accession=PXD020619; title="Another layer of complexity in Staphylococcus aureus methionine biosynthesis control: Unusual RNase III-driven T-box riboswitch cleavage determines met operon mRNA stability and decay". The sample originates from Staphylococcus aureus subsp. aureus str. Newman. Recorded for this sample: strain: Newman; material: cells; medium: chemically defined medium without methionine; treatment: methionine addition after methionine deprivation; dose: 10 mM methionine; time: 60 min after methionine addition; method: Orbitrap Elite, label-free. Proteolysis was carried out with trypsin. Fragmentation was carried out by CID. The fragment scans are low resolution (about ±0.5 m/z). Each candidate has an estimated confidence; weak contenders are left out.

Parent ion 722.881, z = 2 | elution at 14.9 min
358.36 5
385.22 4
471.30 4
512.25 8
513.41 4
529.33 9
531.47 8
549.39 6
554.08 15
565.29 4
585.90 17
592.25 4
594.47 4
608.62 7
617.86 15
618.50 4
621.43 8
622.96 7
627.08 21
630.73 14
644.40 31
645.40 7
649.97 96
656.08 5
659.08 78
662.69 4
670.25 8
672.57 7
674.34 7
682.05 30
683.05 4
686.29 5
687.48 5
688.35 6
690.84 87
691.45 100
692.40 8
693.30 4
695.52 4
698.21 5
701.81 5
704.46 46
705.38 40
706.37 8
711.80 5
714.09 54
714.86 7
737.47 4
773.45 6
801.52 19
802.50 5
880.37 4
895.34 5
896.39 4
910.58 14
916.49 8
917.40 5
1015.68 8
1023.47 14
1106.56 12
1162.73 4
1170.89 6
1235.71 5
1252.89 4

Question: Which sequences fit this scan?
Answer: KGPFVDEHLM[Oxidation]KK (very high, 99%)

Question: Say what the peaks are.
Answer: 672.57 = y(5), 801.52 = y(6), 916.49 = y(7), 1015.68 = y(8), 1162.73 = y(9), 630.73 = y(10)++, 659.08 = y(11)++, 529.33 = b(5), 644.40 = b(6), 773.45 = b(7), 910.58 = b(8), 1023.47 = b(9), 585.90 = b(10)++, 621.43 = y(10)-H2O++, 512.25 = b(5)-NH3, 649.97 = b(11)++ or y(11)-H2O++, 714.09 = prec-H2O++, 645.40 = b(6) 13C, 802.50 = y(6) 13C, 917.40 = y(7) 13C

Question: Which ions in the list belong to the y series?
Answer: y5, y6, y7, y8, y9, y10 and y11.

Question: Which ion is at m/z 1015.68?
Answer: m/z 1015.68: y(8), the last 8 residues (VDEHLMKK), charge 1+.

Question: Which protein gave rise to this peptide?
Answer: Small ribosomal subunit protein uS19 (rpsS, A6QJ88), residues 7 to 18.